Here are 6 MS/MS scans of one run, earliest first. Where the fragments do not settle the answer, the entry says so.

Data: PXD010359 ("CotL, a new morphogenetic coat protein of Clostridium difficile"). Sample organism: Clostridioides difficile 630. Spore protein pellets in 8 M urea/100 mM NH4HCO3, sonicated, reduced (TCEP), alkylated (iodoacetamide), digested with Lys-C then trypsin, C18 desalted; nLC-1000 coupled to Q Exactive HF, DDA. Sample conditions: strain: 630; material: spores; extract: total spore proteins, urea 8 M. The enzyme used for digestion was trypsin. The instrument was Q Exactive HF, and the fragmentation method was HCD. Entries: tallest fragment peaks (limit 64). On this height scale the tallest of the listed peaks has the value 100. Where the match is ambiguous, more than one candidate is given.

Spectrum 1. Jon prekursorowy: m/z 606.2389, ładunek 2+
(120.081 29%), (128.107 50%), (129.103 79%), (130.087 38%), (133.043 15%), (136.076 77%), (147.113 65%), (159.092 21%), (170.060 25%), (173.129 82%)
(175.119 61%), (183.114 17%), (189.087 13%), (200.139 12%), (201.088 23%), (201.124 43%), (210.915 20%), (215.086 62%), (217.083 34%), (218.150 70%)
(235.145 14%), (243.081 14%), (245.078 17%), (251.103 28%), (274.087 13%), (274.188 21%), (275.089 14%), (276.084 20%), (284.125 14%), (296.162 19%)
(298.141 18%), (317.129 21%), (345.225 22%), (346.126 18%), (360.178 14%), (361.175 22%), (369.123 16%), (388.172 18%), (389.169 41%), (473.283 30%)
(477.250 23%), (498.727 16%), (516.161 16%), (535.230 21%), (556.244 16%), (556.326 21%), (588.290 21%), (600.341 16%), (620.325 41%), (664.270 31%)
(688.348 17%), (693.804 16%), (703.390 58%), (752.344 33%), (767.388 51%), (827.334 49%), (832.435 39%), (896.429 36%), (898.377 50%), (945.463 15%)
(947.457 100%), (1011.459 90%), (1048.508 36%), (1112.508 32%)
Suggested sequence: C(pyrocam)VGC(cam)M(ox)QC(cam)VAK 0.75
Peak labels: 129.10 = y1-H2O; 130.09 = y1-NH3; 133.04 = Imm-C(cam); 147.11 = y1; 200.14 = y2-H2O; 201.12 = y2-NH3; 215.09 = a2; 218.15 = y2; 243.08 = b2; 477.25 = y4; 688.35 = y6-CH4SO; 752.34 = y6

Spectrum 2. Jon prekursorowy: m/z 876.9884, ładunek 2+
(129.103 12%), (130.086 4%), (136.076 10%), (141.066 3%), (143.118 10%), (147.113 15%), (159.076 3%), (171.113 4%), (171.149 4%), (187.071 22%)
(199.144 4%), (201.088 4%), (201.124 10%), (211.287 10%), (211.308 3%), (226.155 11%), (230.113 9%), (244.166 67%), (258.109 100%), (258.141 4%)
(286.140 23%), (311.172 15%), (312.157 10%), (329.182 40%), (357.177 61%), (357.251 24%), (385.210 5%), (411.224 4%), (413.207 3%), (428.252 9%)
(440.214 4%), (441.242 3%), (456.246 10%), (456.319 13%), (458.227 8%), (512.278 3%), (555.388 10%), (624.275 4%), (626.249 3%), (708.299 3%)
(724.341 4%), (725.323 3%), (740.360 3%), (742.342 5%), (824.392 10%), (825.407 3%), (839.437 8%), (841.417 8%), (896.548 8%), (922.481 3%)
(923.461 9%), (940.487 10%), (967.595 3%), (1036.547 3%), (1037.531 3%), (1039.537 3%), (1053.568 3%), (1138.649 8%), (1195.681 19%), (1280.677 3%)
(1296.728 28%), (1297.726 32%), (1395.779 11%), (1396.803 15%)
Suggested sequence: ADAVVTGGNANQVVVLPK via the M+1 peak 0.99
Share of listed intensity explained: 72% | Stretches of unproven order: A1-D2, G7-N9, A10-V13
Peak labels: 129.10 = y1-H2O; 130.09 = y1-NH3; 143.12 = int(AV-CO); 147.11 = y1; 159.08 = a2; 171.11 = int(AV); 171.15 = int(VV-CO); 187.07 = b2; 199.14 = int(VV); 201.12 = int(VT); 226.16 = y2-H2O; 230.11 = a3; 244.17 = y2; 258.11 = b3; 286.14 = int(DAV); 329.18 = a4; 357.18 = b4; 357.25 = y3; 385.21 = int(DAVV); 428.25 = a5; 456.25 = b5; 456.32 = y4; 555.39 = y5; 967.60 = y9; 1195.68 = y12; 1296.73 = y13; 1297.73 = y13 M+1

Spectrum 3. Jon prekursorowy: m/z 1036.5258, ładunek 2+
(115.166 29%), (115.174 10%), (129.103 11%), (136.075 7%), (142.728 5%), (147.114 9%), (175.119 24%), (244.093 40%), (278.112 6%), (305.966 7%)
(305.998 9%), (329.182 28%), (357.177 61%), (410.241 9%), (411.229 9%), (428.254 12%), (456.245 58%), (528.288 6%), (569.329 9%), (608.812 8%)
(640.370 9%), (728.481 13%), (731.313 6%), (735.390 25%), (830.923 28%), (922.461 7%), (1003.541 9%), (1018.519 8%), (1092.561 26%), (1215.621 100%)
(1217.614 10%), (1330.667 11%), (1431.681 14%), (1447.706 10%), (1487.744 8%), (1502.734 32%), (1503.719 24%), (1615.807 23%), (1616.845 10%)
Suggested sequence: GADLVIATDPDC(cam)DRVGVAVK via the M+1 peak 0.99
Share of listed intensity explained: 60% | Stretches of unproven order: G1-D3, P10-D11, C12-D13, R14-V19
Peak labels: 129.10 = y1-H2O; 147.11 = y1; 244.09 = b3; 329.18 = a4; 357.18 = b4; 428.25 = a5; 456.25 = b5; 569.33 = b6; 640.37 = b7; 728.48 = y7; 1003.54 = y9; 1215.62 = y11; 1330.67 = y12; 1431.68 = y13; 1502.73 = y14; 1615.81 = y15

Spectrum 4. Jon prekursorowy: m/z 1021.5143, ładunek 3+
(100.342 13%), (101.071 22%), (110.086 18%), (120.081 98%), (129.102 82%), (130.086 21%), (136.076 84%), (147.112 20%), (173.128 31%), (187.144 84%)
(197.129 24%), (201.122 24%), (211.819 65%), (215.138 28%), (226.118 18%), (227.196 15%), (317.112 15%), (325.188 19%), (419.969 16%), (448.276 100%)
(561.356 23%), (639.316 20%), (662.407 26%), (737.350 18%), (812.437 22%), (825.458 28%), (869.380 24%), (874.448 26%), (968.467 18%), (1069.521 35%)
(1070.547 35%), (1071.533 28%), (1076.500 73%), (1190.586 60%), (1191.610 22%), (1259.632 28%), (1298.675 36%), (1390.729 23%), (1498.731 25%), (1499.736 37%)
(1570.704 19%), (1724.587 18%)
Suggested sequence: KQLDNAGFSDISITASNDLDEYTITSLK via the M+3 peak 0.90
Share of listed intensity explained: 49% | Stretches of unproven order: K1-F8, S9-D10, I11-A15, S16-L19, D20-E21, T25-L27
Peak labels: 101.07 = Imm-Q; 120.08 = b2-H2O^2+; 129.10 = y1-H2O; 130.09 = y1-NH3; 136.08 = Imm-Y; 147.11 = y1; 448.28 = y4; 561.36 = y5; 662.41 = y6; 825.46 = y7; 874.45 = b8; 1069.52 = y9; 1076.50 = b10; 1498.73 = y13; 1499.74 = y13 M+1

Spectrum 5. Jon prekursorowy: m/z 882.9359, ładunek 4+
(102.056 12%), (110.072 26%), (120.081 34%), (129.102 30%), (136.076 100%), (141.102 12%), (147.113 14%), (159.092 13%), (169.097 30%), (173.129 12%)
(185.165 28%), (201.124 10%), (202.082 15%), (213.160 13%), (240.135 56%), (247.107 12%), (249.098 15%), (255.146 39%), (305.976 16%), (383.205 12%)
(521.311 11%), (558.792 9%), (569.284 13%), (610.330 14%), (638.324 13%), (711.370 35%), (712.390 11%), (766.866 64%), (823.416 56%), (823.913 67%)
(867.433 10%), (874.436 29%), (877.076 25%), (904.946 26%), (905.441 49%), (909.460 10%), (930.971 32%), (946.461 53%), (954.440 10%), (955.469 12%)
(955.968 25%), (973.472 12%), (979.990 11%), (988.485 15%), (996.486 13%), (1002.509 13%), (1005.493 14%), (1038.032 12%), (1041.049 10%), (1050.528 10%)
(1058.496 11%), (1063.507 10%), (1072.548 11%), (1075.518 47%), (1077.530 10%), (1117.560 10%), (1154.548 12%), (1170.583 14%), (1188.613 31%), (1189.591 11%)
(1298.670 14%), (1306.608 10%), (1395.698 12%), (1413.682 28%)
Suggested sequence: ISGHKDIHDLSVDDLYTVNSEISNYTNIQHV via the M+2 peak 0.95
Share of listed intensity explained: 61% | Stretches of unproven order: I1-S2, G3-D6, I7-L10, S11-D14, V18-E21, N27-I28, H30-V31
Peak labels: 102.06 = Imm-E; 110.07 = Imm-H; 136.08 = Imm-Y; 173.13 = a2; 201.12 = b2; 202.08 = int(NS); 240.14 = b3-H2O; 255.15 = y2; 383.21 = y3; 558.79 = b10^2+; 610.33 = y5; 638.32 = b6; 711.37 = y6; 766.87 = b14^2+; 823.42 = b15^2+; 823.91 = b15^2+ M+1; 874.44 = y7; 904.95 = b16^2+; 905.44 = b16^2+ M+1; 946.46 = b17-H2O^2+; 955.47 = b17^2+; 955.97 = b17^2+ M+1; 988.49 = y8; 996.49 = b18-NH3^2+; 1058.50 = y9-NH3; 1075.52 = y9; 1170.58 = y10-H2O; 1188.61 = y10

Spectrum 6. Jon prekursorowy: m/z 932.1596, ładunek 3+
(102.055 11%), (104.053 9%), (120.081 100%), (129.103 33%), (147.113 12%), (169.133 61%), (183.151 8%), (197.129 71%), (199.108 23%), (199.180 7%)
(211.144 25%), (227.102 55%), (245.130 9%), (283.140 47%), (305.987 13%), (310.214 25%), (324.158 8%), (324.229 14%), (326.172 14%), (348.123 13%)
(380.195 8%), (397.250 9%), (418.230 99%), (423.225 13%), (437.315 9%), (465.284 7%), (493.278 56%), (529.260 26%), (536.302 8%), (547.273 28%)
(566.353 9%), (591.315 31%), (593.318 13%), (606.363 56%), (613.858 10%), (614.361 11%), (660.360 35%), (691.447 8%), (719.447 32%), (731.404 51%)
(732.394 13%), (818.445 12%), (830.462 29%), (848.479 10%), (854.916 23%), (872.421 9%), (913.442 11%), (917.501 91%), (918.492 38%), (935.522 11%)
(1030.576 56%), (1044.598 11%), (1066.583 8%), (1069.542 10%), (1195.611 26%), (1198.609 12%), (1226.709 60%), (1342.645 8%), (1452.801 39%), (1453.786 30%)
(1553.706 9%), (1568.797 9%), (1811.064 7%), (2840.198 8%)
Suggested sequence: PANPIILESMEFPEPVISVAIEPSSK 0.99
Share of listed intensity explained: 84% | Stretches of unproven order: P1-N3, M10-E11, P13-E14, P15-V16, P23-S25
Peak labels: 102.06 = Imm-E; 104.05 = Imm-M; 120.08 = Imm-F; 129.10 = y1-H2O; 147.11 = y1; 169.13 = int(PV-CO); 183.15 = int(PI-CO); 197.13 = int(PV); 199.11 = int(PE-CO); 211.14 = int(PI); 227.10 = int(PE); 245.13 = int(FP); 283.14 = b3; 310.21 = int(PVI); 324.16 = int(PEP); 324.23 = int(PII); 326.17 = int(EPV); 348.12 = int(ESM); 380.20 = b4; 418.23 = y4; 423.23 = int(PEPV); 437.32 = int(PIIL); 465.28 = a5; 493.28 = b5; 529.26 = y5-H2O; 547.27 = y5; 566.35 = int(PIILE); 606.36 = b6; 613.86 = y12^2+; 614.36 = y12^2+ M+1; 660.36 = y6; 719.45 = b7; 731.40 = y7; 830.46 = y8; 848.48 = b8; 917.50 = y9; 918.49 = b9-NH3; 935.52 = b9; 1030.58 = y10; 1195.61 = b11; 1226.71 = y12; 1452.80 = y14; 1568.80 = b14